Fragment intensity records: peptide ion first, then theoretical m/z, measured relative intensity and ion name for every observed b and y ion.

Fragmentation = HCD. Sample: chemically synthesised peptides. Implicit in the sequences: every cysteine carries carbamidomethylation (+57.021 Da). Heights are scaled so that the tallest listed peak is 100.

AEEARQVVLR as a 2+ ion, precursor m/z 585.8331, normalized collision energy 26
175.119	40	y(1)
201.087	10	b(2)
288.203	3	y(2)
330.130	3	b(3)
387.271	3	y(3)
421.272	100	y(7)++
442.235	3	b(8)++
485.793	88	y(8)++
557.268	6	b(5)
614.398	10	y(5)
784.395	7	b(7)
883.463	17	b(8)
996.547	40	b(9)

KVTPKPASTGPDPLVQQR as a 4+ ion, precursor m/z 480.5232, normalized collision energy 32
175.119	9	y(1)
216.122	1	y(3)++
228.171	7	b(2)
265.656	4	y(4)++
303.178	10	y(2)
304.183	1	b(9)+++
322.198	1	y(5)++
329.218	14	b(3)
361.732	1	b(7)++
370.724	15	y(6)++
393.884	1	b(12)+++
431.236	50	y(3)
455.771	1	b(9)++
484.282	10	b(10)++
530.305	100	y(4)
532.809	1	b(11)++
554.366	3	b(5)
582.325	6	b(17)+++
590.322	76	b(12)++
638.848	8	b(13)++
643.389	19	y(5)
651.419	1	b(6)
683.360	3	y(13)++
695.390	4	b(14)++
722.456	1	b(7)
740.441	15	y(6)
809.488	2	b(8)
855.468	1	y(7)
910.536	2	b(9)
967.557	3	b(10)
1179.637	3	b(12)

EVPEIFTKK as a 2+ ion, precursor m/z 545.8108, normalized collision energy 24
147.113	1	y(1)
229.118	14	b(2)
376.255	1	y(3)
431.755	100	y(7)++
455.214	1	b(4)
481.289	2	y(8)++
523.324	3	y(4)
636.408	2	y(5)
765.451	2	y(6)
862.503	44	y(7)